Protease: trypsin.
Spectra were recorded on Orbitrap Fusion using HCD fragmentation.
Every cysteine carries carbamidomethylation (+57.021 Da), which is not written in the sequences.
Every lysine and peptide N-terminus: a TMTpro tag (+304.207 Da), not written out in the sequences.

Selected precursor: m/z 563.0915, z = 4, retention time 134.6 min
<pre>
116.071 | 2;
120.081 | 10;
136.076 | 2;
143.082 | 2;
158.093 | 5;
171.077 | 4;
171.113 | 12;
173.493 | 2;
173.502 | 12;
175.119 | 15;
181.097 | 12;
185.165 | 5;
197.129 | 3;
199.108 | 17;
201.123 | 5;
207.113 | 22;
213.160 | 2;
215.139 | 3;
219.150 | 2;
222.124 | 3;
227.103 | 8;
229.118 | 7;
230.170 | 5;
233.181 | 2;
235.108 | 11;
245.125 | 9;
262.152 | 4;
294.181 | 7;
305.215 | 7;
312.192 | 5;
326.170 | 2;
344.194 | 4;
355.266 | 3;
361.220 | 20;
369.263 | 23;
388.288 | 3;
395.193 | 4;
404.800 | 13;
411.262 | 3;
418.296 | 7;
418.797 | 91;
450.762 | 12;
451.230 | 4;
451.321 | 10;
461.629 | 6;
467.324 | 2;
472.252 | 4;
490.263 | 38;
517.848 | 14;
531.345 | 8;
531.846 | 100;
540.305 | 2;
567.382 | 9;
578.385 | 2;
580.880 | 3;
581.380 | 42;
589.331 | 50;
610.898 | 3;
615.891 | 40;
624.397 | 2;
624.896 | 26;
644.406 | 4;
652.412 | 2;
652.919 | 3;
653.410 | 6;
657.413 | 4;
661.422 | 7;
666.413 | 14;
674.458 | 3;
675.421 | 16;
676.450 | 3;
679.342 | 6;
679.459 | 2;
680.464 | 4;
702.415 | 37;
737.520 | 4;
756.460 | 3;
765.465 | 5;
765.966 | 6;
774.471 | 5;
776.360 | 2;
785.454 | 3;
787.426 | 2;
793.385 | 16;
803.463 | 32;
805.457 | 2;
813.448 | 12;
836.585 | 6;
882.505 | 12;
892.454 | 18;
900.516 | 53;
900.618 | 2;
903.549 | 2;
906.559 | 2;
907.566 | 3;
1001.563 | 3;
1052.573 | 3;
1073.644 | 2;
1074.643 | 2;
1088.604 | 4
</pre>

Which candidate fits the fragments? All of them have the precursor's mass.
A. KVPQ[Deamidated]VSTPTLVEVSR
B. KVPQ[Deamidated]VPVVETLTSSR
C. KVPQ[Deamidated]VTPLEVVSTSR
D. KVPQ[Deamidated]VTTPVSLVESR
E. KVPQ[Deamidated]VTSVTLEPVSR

A

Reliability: very strong
Marked peaks: 158.09 -> y1-NH3; 171.11 -> internal-TP-CO; 175.12 -> y1; 181.10 -> internal-TP-H2O; 185.17 -> internal-LV-CO; 197.13 -> internal-VP; 199.11 -> internal-TP; 201.12 -> internal-Q[Deamidated]V-CO; 213.16 -> internal-LV; 215.14 -> internal-TL; 227.10 -> internal-PQ[Deamidated]; 229.12 -> internal-Q[Deamidated]V; 245.13 -> y2-NH3; 262.15 -> y2; 294.18 -> internal-PTL-H2O; 305.22 -> tag ion; 312.19 -> internal-PTL; 326.17 -> internal-VPQ[Deamidated]; 344.19 -> y3-NH3; 361.22 -> y3; 369.26 -> b1++; 411.26 -> internal-PTLV; 418.80 -> b2++; 450.76 -> y8++; 467.32 -> b3++; 472.25 -> y4-H2O; 490.26 -> y4; 531.85 -> b4++; 540.31 -> internal-PTLVE; 581.38 -> b5++; 589.33 -> y5; 615.89 -> b6-H2O++; 624.90 -> b6++; 666.41 -> b7-H2O++; 675.42 -> b7++; 702.42 -> y6; 737.52 -> b1; 765.47 -> b9-H2O++; 765.97 -> b9-H2O++ 13C; 774.47 -> b9++; 785.45 -> y7-H2O; 803.46 -> y7; 836.59 -> b2; 882.51 -> y8-H2O; 900.52 -> y8; 1001.56 -> y9; 1088.60 -> y10